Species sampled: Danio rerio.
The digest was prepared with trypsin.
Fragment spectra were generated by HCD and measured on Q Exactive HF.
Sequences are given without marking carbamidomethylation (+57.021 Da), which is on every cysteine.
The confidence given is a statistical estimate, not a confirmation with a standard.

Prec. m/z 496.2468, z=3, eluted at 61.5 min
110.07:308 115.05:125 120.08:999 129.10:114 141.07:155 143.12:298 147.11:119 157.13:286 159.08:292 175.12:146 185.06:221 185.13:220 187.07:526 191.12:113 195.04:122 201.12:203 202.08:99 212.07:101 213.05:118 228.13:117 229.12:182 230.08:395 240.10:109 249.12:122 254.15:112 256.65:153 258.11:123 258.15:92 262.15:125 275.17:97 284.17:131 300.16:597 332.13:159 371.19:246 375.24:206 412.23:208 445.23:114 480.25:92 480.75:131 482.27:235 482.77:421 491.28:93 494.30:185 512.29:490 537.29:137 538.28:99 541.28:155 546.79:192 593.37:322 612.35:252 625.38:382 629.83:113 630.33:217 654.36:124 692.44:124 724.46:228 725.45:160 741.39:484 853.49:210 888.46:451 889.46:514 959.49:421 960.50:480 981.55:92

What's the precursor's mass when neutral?
Using (m/z − 1.00728) × 3, the mass is 1485.719 Da.

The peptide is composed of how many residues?
Number of residues: 12.

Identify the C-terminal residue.
Arginine (R).

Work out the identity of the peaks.
120.08 [F immonium], 512.29 [y4], 482.77 [y8-NH3^2], 230.08 [b2], 625.38 [y5], 110.07 [H immonium], 482.27 [y8-H2O^2], 853.49 [y7], 375.24 [y3], 546.79 [y9-H2O^2], 256.65 [y4^2], 175.12 [y1], 262.15 [y2], 213.05 [b2-NH3], 212.07 [b2-H2O], 202.08 [a2], 491.28 [y8^2], 981.55 [y8]

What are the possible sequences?
DNFEQEVIHLSR, firm, 99%

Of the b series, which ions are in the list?
b2.

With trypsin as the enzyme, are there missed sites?
No.